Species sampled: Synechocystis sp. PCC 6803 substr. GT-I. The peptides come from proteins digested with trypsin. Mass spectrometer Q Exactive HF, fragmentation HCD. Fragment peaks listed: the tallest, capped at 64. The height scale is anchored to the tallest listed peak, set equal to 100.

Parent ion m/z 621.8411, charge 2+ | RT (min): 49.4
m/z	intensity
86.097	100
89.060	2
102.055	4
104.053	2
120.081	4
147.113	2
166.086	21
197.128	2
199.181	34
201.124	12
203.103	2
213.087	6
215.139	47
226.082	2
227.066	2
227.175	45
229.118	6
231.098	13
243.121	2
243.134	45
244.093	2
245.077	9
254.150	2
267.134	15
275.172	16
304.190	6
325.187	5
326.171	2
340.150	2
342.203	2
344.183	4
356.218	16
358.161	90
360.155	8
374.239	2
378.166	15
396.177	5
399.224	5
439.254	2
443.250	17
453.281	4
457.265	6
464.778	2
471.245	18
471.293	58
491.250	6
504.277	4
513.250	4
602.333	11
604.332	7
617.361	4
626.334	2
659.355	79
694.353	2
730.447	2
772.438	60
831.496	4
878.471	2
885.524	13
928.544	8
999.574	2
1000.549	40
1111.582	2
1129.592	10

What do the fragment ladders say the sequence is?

The neutral mass is 1241.668 Da for the 2+ precursor at m/z 621.8411.

Take water plus a proton (19.018) as the start and read the y series from the C-terminus:
y1 147.113: +128.095 = K
y(n) 275.172: +128.059 = possibly Q, or A + G (order not shown)
y(n) 374.239: +99.067 = V
y(n) 471.293: +97.054 = P
y(n) 602.333: +131.040 = M
y(n) 659.355: +57.022 = G
y(n) 772.438: +113.083 = L/I
y(n) 885.524: +113.086 = L/I
y(n) 1000.549: +115.025 = D
y(n) 1129.592: +129.043 = E
Delta mass, final y ion to intact peptide (MH+): 113.08 = L/I

In the b series, reading runs from the N-terminus and begins at a proton (1.007):
b2 243.134: +242.127 = possibly E + L/I, or K + N (order not shown)
b3 358.161: +115.027 = D
b4 471.245: +113.084 = L/I

Together the steps give LEDLLGMPV[128.059]K, with each open stretch written as its mass. I and L are not distinguished.

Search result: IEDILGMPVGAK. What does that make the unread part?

128.059 Da is GA, whose residues add up to 128.059.
Its calculated mass is 1241.669 Da, and the precursor gives 1241.668.

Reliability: confident
Ion assignments: 86.097 immonium L/I, 358.161 b3, 659.355 y7, 772.438 y8, 471.293 y5, 215.139 a2, 243.134 b2, 227.175 internal IL, 1000.549 y10, 199.181 internal IL-CO, 471.245 b4, 443.250 a4, 275.172 y3, 885.524 y9, 201.124 y2-NH3, 602.333 y6, 1129.592 y11, 245.077 internal ED, 229.118 internal DI, 325.187 internal PVGA, 399.224 internal DILG, 102.055 immonium E, 340.150 b3-H2O, 104.053 immonium M, 197.128 internal PV, 147.113 y1, 254.150 internal PVG, 342.203 internal DIL, 374.239 y4, 227.066 internal ED-H2O, 1111.582 y11-H2O